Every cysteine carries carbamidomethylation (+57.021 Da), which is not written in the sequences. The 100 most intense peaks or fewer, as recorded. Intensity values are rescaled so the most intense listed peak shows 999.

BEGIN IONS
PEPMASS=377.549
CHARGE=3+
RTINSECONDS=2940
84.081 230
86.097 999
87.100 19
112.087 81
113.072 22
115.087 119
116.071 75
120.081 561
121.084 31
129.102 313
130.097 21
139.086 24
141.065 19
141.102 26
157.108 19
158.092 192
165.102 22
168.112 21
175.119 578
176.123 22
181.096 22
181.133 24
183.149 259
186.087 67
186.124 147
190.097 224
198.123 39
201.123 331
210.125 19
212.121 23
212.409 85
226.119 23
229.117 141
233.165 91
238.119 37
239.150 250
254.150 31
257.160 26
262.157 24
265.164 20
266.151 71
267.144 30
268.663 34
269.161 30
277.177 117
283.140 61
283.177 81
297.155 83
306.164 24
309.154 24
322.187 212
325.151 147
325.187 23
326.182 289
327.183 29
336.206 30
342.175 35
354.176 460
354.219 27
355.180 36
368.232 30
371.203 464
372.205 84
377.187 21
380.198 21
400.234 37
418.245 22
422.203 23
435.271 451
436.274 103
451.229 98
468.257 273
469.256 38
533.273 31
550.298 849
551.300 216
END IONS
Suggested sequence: GKANPIDLFR - low / GKANPLDLFR - low
I/L variants: identical fragment masses.
Fragment annotation for the leading candidate:
175.12  y1
322.19  y2
435.27  y3
550.30  y4
186.12  b2
257.16  b3
371.20  b4
468.26  b5
157.11  y1-H2O
158.09  y1-NH3
418.25  y3-NH3
533.27  y4-NH3
168.11  b2-H2O
239.15  b3-H2O
120.08  b3-H2O(2+)
354.18  b4-NH3
451.23  b5-NH3
226.12  b5-NH3(2+)
186.09  internal AN
201.12  internal ID-CO
229.12  internal ID
283.14  internal ANP
325.19  internal NPI
84.08  imm. K-NH3
86.10  imm. L/I
112.09  imm. R-NH3
87.10  imm. L/I iso1
176.12  y1 iso1
355.18  b4-NH3 iso1
372.21  b4 iso1
436.27  y3 iso1
469.26  b5 iso1
551.30  y4 iso1

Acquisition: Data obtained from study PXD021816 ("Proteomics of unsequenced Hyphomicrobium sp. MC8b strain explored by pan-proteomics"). Species: Hyphomicrobium sp. MC8b. Protease for the digest: trypsin. Which instrument? Q Exactive HF.